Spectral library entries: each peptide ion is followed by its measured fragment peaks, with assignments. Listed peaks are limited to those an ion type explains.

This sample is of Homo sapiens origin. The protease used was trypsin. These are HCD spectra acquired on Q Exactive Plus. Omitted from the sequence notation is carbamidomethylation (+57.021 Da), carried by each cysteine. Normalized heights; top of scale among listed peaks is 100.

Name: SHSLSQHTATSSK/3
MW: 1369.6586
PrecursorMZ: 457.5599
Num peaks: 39
101.0714 7 immonium Q
110.0716 75 immonium H
129.1025 45 y1-H2O
130.0865 22 y1-NH3
147.1129 30 y1
173.1286 23 int SL-CO
197.1033 22 a2
201.1234 13 int SL
207.0877 6 b2-H2O
216.0979 2 int SQ
216.1343 5 y2-H2O
225.0984 100 b2
234.1449 11 y2
288.1555 2 int SLS
294.1208 3 b3-H2O
312.1300 8 b3
321.1764 7 y3
357.1840 3 y7-H2O^2+
366.1870 9 y7^2+
389.1882 5 b7^2+
407.2054 2 b4-H2O
421.7080 3 y8-NH3^2+
422.2187 6 y4
428.5493 8 y12^3+
439.7101 2 b8^2+
451.5586 11 prec-H2O^3+
451.8914 14 prec-H2O^3+ isotope
473.7336 9 y9^2+
493.2612 13 y5
530.2722 3 y10^2+
564.7861 11 y11-H2O^2+
573.7930 20 y11^2+
576.2913 2 y6-H2O
594.3084 24 y6
622.2906 7 b6-H2O
640.3027 7 b6
713.3555 5 y7-H2O
731.3609 8 y7
946.4464 6 y9
P(correct): 99%

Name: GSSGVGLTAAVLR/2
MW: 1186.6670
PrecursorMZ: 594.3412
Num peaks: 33
86.0966 19 immonium L/I
117.0659 3 a2
129.1020 14 int GV-CO
143.1175 1 int GL-CO
145.0603 10 b2
157.0968 4 int GV
171.1122 4 int GL
175.1188 11 y1
214.0819 8 b3-H2O
214.1181 4 int GVG
226.1178 4 int SGV-H2O
232.0915 2 b3
244.1291 4 int SGV
271.1027 21 b4-H2O
288.2022 5 y2
289.1130 11 b4
301.1496 2 int SGVG
360.1866 15 a5
370.1709 8 b5-H2O
387.2708 3 y3
388.1822 6 b5
427.1922 2 b6-H2O
458.3066 6 y4
513.3070 7 y11-H2O^2+
529.3447 15 y5
540.2773 1 b7-H2O
585.3298 4 prec-H2O^2+
630.3917 36 y6
743.4765 14 y7
782.4794 3 y8-H2O
800.4964 100 y8
899.5629 7 y9
956.5873 9 y10
P(correct): 99%